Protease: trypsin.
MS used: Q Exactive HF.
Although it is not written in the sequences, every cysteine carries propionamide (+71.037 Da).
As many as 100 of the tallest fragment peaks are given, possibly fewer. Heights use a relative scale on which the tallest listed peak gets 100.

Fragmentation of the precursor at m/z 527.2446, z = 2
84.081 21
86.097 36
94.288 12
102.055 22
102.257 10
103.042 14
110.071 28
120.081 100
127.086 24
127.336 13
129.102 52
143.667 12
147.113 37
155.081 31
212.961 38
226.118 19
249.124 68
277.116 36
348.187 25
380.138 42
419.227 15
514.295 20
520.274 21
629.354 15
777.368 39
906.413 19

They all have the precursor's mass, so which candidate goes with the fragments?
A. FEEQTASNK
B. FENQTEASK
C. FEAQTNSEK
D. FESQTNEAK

A fits best. Matching b and y ions: 7 for A, 4 for B, 4 for C and 4 for D.

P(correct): 0.99
Explained peaks: 84.081 = immonium K-NH3 | 102.055 = immonium E | 120.081 = immonium F | 129.102 = y1-H2O | 147.113 = y1 | 249.124 = a2 | 277.116 = b2 | 348.187 = y3 | 419.227 = y4 | 520.274 = y5 | 777.368 = y7 | 906.413 = y8